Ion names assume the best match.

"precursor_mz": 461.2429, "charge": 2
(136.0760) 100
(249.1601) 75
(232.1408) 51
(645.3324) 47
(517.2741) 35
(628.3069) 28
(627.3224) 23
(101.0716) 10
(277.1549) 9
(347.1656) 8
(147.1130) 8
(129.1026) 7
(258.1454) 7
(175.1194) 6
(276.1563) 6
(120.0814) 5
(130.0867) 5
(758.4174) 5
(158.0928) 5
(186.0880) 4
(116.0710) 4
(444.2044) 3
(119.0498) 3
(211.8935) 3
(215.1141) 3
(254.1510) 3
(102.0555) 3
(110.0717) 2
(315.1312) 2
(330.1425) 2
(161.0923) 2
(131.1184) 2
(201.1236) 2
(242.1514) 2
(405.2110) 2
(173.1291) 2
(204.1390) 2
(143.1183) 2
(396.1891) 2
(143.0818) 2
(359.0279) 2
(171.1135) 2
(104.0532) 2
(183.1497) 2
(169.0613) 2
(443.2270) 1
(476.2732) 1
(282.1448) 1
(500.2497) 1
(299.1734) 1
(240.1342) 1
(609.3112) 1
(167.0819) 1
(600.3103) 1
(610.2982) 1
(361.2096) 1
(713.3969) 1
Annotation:
y1: 175.1194
y2: 232.1408
y3: 347.1656
y5: 517.2741
y6: 645.3324
y7: 758.4174
b2: 277.1549
b3: 405.2110
y1-NH3: 158.0928
y2-NH3: 215.1141
y3-NH3: 330.1425
y4-NH3: 443.2270
y5-NH3: 500.2497
y6-NH3: 628.3069
a2: 249.1601
int. GL-CO: 143.1183
int. GL: 171.1135
int. QG: 186.0880
int. IQ: 242.1514
int. IQG: 299.1734
immonium Q: 101.0716
immonium Y: 136.0760
Peptide candidates:
  YIQGLN(deam)GR: 99%
Mass error: -0.4 ppm | Bond coverage: 6 of 7 | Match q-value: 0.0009 | Protein match: Leucine dehydrogenase (yqiT, P54531) | Position in protein: 102-109 | Protein's organism: Bacillus subtilis | Precursor neutral mass: 920.471 Da

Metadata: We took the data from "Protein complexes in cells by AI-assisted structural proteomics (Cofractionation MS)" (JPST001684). The sample derives from Bacillus subtilis subsp. subtilis str. 168. The protein sample was treated with trypsin for digestion. The instrument in this experiment was Q Exactive.